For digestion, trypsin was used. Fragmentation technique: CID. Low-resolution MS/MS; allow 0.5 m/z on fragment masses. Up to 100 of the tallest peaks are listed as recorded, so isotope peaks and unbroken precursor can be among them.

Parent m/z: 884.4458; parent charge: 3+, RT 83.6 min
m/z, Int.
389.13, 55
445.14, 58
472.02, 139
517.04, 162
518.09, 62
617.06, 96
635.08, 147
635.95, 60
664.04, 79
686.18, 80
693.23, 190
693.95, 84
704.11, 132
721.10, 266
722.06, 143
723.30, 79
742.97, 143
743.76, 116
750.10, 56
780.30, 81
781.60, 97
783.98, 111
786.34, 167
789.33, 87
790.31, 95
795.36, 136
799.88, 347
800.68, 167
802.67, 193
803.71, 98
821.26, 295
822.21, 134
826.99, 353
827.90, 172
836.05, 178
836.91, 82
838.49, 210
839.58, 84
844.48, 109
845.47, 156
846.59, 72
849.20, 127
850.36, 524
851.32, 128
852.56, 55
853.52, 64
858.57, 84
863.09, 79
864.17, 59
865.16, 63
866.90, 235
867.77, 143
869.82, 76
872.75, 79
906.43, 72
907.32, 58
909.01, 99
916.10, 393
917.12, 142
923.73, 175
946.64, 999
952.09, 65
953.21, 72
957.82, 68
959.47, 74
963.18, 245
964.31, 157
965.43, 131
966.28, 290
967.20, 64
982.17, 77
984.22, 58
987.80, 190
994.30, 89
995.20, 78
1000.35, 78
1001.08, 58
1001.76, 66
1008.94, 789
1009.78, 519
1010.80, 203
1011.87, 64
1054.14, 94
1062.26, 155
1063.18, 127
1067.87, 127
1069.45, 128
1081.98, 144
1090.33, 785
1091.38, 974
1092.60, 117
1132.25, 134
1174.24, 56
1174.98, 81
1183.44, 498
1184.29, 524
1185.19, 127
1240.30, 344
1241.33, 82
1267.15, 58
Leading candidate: TALWYWMTNVHSVVNQGFGATIR
Probability: 99%
Could also be: none found
Modifications: none | Chemical formula: C122H179N33O32S | Calculated mass: 2650.3115 Da | Matched intensity: 43% | Bond coverage: 15 of 22 | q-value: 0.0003
Matched peaks:
389.13 y3
472.02 b4
517.04 y5
518.09 y5 13C
617.06 b5-H2O
635.08 b5
635.95 b5 13C
664.04 y6
693.23 y13^2 or b11-H2O^2
704.11 y7-NH3
721.10 y7
722.06 y7 13C
742.97 y14^2
795.36 b13^2
799.88 y15^2
821.26 b6
822.21 b6 13C
826.99 y21^3
849.20 y8
850.36 y16^2
916.10 y17^2
952.09 b7
963.18 y9
964.31 y9 13C
994.30 b17^2
1008.94 y18^2
1062.26 y10
1063.18 y10 13C
1067.87 b18^2
1090.33 y19^2
1183.44 y20^2
1240.30 y21^2